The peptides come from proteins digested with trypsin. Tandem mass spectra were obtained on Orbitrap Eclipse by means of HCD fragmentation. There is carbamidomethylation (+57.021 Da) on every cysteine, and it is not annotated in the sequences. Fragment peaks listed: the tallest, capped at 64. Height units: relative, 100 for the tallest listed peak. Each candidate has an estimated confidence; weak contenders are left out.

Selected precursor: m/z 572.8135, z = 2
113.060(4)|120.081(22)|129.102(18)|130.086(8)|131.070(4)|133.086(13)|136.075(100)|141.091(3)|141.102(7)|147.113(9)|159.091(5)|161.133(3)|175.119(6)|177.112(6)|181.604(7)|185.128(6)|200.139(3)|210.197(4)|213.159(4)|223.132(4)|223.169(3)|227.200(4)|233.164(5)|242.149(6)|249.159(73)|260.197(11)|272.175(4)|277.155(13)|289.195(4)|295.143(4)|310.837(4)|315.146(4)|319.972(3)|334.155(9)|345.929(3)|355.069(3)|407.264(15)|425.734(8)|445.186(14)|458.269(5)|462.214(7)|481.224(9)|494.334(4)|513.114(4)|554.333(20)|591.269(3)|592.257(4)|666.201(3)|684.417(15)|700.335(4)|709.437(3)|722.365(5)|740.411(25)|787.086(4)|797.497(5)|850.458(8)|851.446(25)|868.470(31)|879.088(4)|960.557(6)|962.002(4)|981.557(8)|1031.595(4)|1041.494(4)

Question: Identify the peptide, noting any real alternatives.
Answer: YLQWFFLK - firm

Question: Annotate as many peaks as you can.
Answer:
120.08,imm. F
129.10,y1-18
130.09,y1-17
136.08,imm. Y
147.11,y1
159.09,imm. W
242.15,internal LQ
249.16,a2
260.20,y2
277.16,b2
295.14,internal FF
315.15,internal QW
334.16,internal WF
407.26,y3
462.21,internal QWF
481.22,internal WFF
554.33,y4
740.41,y5
851.45,y6-17
868.47,y6
981.56,y7

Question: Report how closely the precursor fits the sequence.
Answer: From the calculated m/z, 572.8131, an error of +0.6 ppm follows.

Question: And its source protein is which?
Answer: LD42868p (Dmel\CG4041, Q9W4F8), residues 540 to 547.